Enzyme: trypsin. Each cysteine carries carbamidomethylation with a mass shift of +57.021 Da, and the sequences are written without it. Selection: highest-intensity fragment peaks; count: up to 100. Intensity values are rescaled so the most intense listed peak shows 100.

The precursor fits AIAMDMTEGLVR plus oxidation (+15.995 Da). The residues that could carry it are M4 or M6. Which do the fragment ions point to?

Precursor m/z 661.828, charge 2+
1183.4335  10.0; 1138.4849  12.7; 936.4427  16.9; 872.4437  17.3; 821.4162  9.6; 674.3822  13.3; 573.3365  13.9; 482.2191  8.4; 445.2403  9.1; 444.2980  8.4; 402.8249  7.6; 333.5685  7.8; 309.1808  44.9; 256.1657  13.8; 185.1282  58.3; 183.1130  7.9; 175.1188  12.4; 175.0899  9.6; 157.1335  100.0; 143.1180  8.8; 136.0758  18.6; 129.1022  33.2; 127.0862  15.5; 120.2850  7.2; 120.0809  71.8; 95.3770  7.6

The modified residue is M6: AIAMDM[Oxidation]TEGLVR. For y7 at 821.4162 and y8 at 936.4427, M6 gives a match and placement on M4 gives none.

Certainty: high
Ion assignments:
* 157.1335 = a2
* 175.1188 = y1
* 185.1282 = b2
* 256.1657 = b3
* 444.2980 = y4
* 573.3365 = y5
* 674.3822 = y6
* 821.4162 = y7
* 872.4437 = y8-CH4SO
* 936.4427 = y8